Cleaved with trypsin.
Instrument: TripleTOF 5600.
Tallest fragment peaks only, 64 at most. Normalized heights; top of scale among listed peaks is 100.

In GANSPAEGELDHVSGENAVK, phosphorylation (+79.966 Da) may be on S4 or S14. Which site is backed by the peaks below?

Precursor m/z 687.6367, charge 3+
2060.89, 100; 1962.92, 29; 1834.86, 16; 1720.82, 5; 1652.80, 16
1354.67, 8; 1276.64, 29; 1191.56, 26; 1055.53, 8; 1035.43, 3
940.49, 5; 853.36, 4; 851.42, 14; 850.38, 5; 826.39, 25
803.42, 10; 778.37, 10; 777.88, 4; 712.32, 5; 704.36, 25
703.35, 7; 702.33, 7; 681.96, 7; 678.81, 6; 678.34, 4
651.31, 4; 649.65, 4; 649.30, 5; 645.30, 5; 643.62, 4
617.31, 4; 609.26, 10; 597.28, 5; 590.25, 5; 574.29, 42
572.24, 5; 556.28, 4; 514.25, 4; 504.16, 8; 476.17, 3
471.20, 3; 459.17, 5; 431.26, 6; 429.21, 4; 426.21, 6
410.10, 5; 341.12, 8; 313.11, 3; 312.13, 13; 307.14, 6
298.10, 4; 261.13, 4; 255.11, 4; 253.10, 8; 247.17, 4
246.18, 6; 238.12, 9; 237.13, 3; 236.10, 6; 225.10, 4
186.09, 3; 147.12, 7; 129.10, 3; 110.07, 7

site: S4 | peptide: GANS(+79.97)PAEGELDHVSGENAVK. Judged by y(7) at 704.36, y(8) at 803.42 and y(16)^2+ at 826.39, the fit is to S4 and not to S14.

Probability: 99%
Fragment ions: H immonium at 110.07, y(1)-18 at 129.10, y(1) at 147.12, b(3)-18 at 225.10, y(2) at 246.18, b(4)-98 at 312.13, b(4) at 410.10, y(4) at 431.26, b(7)-98 at 609.26, y(6) at 617.31, parent-17^3+ at 681.96, y(7) at 704.36, y(15)^2+ at 777.88, y(8) at 803.42, y(16)^2+ at 826.39, y(9) at 940.49, y(10) at 1055.53, y(13) at 1354.67, y(17)-98 at 1720.82, y(18)-98 at 1834.86, parent at 2060.89